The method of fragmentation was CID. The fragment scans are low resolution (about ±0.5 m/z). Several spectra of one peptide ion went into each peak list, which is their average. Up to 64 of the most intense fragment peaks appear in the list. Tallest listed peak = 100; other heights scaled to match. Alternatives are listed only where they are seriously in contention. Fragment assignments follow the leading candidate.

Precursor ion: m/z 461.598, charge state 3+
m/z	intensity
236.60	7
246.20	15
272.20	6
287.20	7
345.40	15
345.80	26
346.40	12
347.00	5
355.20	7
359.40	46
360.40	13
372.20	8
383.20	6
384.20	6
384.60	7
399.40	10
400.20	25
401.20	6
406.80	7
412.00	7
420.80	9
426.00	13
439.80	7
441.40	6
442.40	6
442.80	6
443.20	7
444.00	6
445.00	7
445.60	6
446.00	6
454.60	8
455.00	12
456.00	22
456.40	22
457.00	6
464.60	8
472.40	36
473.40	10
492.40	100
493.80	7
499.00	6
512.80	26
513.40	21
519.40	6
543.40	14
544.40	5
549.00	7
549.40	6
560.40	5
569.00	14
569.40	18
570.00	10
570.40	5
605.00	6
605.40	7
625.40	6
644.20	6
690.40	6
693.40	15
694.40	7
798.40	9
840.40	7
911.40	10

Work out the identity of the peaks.
246.20 y2; 287.20 b3; 345.80 y6^2; 359.40 y3; 360.40 y3 M+1; 372.20 a4; 383.20 b4-NH3; 400.20 b4; 401.20 b4 M+1; 420.80 b8^2; 456.40 b9^2; 472.40 y4; 473.40 y4 M+1; 492.40 y9^2; 512.80 b10^2; 543.40 y5; 544.40 y5 M+1; 549.00 y10^2; 569.40 b11^2; 605.00 b12^2; 690.40 y6; 693.40 b7; 694.40 b7 M+1; 840.40 b8; 911.40 b9

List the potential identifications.
  GNDLPPVFAIIAR | secure

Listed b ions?
b3, b4, b7, b8, b9, b10, b11 and b12.

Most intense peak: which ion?
The peak at m/z 492.40 is the ion y9^2, which here means the last 9 residues (PPVFAIIAR), charge 2+.